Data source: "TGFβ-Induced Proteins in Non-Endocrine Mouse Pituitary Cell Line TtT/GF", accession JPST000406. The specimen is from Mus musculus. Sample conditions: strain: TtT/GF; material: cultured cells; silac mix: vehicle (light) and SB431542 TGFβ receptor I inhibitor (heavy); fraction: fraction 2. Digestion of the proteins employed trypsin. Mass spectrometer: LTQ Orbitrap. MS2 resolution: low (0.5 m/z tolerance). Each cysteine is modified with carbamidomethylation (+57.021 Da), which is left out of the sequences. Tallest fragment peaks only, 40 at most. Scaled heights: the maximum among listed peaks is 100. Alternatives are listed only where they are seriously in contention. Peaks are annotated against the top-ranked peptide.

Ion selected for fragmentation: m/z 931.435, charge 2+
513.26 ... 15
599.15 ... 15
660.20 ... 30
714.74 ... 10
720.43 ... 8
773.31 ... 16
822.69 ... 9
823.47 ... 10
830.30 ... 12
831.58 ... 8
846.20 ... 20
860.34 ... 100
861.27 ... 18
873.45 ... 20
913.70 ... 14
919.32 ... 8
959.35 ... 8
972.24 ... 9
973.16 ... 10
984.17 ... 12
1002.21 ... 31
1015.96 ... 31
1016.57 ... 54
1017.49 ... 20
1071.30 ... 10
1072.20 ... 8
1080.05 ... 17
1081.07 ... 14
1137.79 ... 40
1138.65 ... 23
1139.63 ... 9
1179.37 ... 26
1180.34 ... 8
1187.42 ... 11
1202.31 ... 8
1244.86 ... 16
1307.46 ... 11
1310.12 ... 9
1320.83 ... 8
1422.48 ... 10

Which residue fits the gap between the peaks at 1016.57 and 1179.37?
The residue matching the gap of 162.80 is tyrosine (Y), residue mass 163.06.

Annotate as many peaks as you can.
513.26 is y4+; 660.20 is y5+; 773.31 is y6+; 846.20 is b6+; 860.34 is y7+; 861.27 is y7+ iso1; 959.35 is y8+; 984.17 is b8-H2O+; 1002.21 is b8+; 1016.57 is y9+; 1017.49 is y9+ iso1; 1071.30 is b9-H2O+; 1179.37 is y10+; 1180.34 is y10+ iso1; 1202.31 is b10+; 1307.46 is y11+; 1422.48 is y12+

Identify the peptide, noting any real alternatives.
FYEDQYGVSLFNSMR(+6.02)
How sure: 99%